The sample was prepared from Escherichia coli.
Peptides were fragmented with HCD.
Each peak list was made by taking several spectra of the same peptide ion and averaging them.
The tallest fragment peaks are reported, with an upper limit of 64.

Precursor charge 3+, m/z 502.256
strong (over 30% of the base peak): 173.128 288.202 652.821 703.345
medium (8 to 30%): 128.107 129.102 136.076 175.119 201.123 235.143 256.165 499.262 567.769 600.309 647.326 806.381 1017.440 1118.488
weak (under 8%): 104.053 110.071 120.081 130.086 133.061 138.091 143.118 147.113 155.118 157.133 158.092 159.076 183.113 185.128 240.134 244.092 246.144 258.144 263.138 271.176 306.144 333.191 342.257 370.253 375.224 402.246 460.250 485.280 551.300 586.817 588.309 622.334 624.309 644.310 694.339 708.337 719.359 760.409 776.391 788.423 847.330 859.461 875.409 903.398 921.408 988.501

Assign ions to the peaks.
175.12 (y1 +R); 288.20 (y2 +I); 460.25 (y4 +GD); 588.31 (y5 +Q); 806.38 (y7 +SM); 921.41 (y8 +N(+0.98)); 567.77 (y10(2+) +GR); 624.31 (y11(2+) +I); 652.82 (y12(2+) +G); 703.35 (y13(2+) +T); 201.12 (b2 +VT); 258.14 (b3 +G); 158.09 (y1-17); 271.18 (y2-17); 903.40 (y8-18); 644.31 (y12-17(2+)); 694.34 (y13-18(2+)); 183.11 (b2-18); 240.13 (b3-18); 173.13 (a2); 159.08 (internal TG); 104.05 (M immonium)

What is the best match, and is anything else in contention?
VTGIGRN(+0.98)SMQGDIR (0.99)